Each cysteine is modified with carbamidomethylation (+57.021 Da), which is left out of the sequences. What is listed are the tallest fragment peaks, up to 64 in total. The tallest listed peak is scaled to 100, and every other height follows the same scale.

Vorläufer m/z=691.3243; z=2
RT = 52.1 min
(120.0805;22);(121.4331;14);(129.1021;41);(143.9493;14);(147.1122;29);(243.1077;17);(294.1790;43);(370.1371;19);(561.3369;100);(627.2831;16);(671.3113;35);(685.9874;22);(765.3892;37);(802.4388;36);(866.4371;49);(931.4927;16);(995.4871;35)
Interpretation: GSNQETGM[+15.9949]PGLFK (prob. 99%)
Modified residues: oxidation on M8
Elemental formula: C58H92N16O21S
Calculated mass: 1380.6344 Da
Precursor error: -0.2 ppm
Backbone bonds with an ion: 6 of 12
Taxon: Bacillus atrophaeus
Order taken from the database: G1-Q4, G7-M8, P9-L11
Ion assignments:
| m/z | ion |
|---|---|
| 561.34 | y5+ |
| 866.44 | y8+ |
| 294.18 | y2+ |
| 129.10 | y1-H2O+ |
| 765.39 | y7+ |
| 802.44 | y8-CH4SO+ |
| 995.49 | y9+ |
| 147.11 | y1+ |
| 120.08 | imm(F) |
| 370.14 | b4-NH3+ |
| 243.11 | internal-NQ |

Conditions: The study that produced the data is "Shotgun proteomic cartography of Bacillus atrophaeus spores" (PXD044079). The sample analysed here came from Bacillus atrophaeus ATCC 9372. Experimental condition: strain: ATCC 9372; material: spores; extract: SDS-PAGE single band, trypsin digest. Proteins were digested with trypsin. Acquisition was done on Q Exactive HF.